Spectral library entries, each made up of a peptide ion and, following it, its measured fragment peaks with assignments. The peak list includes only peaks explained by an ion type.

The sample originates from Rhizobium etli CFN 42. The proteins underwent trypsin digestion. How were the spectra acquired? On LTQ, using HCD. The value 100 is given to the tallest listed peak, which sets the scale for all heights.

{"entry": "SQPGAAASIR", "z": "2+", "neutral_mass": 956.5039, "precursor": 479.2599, "peaks": {"742.4221": [100, "y8"], "371.7148": [48, "y8++"], "216.0984": [26, "b2"], "645.3693": [22, "y7"], "200.1035": [19, "internal-GAA"], "175.1194": [10, "y1"], "517.3106": [8, "y5"], "588.3475": [8, "y6"], "446.2732": [5, "y4"], "155.0819": [5, "internal-PG"], "226.1193": [5, "internal-QP"], "199.0718": [4, "b2-NH3"], "725.4007": [2, "y8-NH3"], "375.2351": [2, "y3"], "188.1035": [2, "a2"], "297.1558": [2, "internal-PGAA"], "368.1942": [2, "internal-PGAAA"], "198.0878": [2, "b2-H2O"], "853.4554": [2, "y9-NH3"], "158.0929": [2, "y1-NH3"], "127.0869": [1, "internal-PG-CO"]}}
Conf.: very strong, 99%

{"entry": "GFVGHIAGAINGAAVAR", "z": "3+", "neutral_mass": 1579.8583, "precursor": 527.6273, "peaks": {"810.4279": [100, "b9"], "658.3643": [77, "y7"], "416.2626": [63, "y4"], "544.3219": [59, "y6"], "175.1195": [45, "y1"], "120.0812": [38, "imm(F)"], "345.2254": [29, "y3"], "641.3381": [28, "y7-NH3"], "923.5123": [23, "b10"], "739.3879": [20, "b8"], "177.1027": [19, "a2"], "110.0717": [17, "imm(H)"], "246.1568": [17, "y2"], "611.3336": [15, "b6"], "782.4329": [14, "a9"], "754.4218": [11, "y8-NH3"]}}
Conf.: very strong, 99%

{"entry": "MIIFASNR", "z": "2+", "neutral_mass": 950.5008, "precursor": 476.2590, "peaks": {"707.3849": [100, "y6"], "217.1375": [96, "a2"], "594.3008": [77, "y5"], "245.1326": [36, "b2"], "175.1195": [36, "y1"], "447.2321": [33, "y4"], "120.0812": [28, "imm(F)"], "820.4714": [13, "y7"], "376.1949": [9, "y3"], "233.1655": [8, "internal-IF-CO"], "158.0929": [5, "y1-NH3"], "261.1604": [5, "internal-IF"], "358.2168": [5, "b3"]}}
Conf.: very strong, 99%

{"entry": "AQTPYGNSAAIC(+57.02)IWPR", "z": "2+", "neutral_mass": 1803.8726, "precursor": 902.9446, "peaks": {"1505.7539": [100, "y13 iso1"], "1244.6241": [60, "y11"], "1504.7410": [58, "y13"], "753.3806": [37, "y13++ iso1"], "200.1036": [36, "b2"], "731.3677": [32, "y5"], "915.4893": [32, "y7"], "1073.5599": [31, "y9"], "1408.6969": [28, "y12 iso1"], "986.5272": [26, "y8"], "272.1725": [26, "y2"], "458.2522": [25, "y3"], "1407.6882": [23, "y12"], "233.1292": [22, "internal-PY-CO"], "752.8741": [21, "y13++"], "844.4530": [21, "y6"], "1187.6010": [20, "y10"], "301.1515": [15, "b3"], "183.0771": [14, "b2-NH3"], "175.1195": [13, "y1"], "261.1241": [10, "internal-PY"], "432.1891": [9, "internal-PYGN"], "136.0762": [9, "imm(Y)"], "803.8989": [8, "y14++ iso1"], "1605.7871": [8, "y14"], "199.1084": [8, "internal-TP"], "318.1459": [8, "internal-PYG"], "803.3983": [8, "y14++"], "794.3934": [7, "y14-H2O++"], "284.1249": [7, "b3-NH3"], "571.3369": [6, "y4"], "255.1457": [6, "y2-NH3"], "1227.5999": [6, "y11-NH3"], "171.1134": [4, "internal-TP-CO"]}}
Conf.: very strong, 99%

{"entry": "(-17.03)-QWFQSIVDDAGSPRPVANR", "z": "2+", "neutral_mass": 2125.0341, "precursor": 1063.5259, "peaks": {"512.7874": [100, "y10++"], "570.3010": [70, "y11++"], "1055.0194": [32, "precursor-NH3++"], "175.1195": [19, "y1"], "1054.5231": [18, "precursor-H2O++"], "556.3222": [16, "y5"], "1336.6660": [15, "y13-NH3"], "642.2689": [14, "b5-H2O"], "1237.5972": [12, "y12-NH3"], "120.0813": [10, "imm(F)"], "660.2789": [9, "b5"], "276.1352": [9, "internal-FQ"], "792.4494": [9, "y7-NH3"], "755.3540": [8, "b6-H2O"], "445.1891": [8, "b3"], "298.1196": [7, "b2"], "1024.5692": [7, "y10"], "573.2468": [7, "b4"], "936.5051": [7, "y9-NH3"], "1007.5411": [6, "y10-NH3"], "1122.5676": [6, "y11-NH3"], "1536.7834": [5, "y15-NH3"], "1570.7367": [5, "b14"], "462.2151": [4, "internal-WFQ"], "561.2962": [4, "y11-H2O++"], "1139.6012": [4, "y11"], "777.4088": [4, "y15++"], "627.8172": [3, "y12++"], "1951.9380": [3, "b18"], "809.4814": [3, "y7"], "477.2689": [3, "y9++"]}}
Conf.: very strong, 99%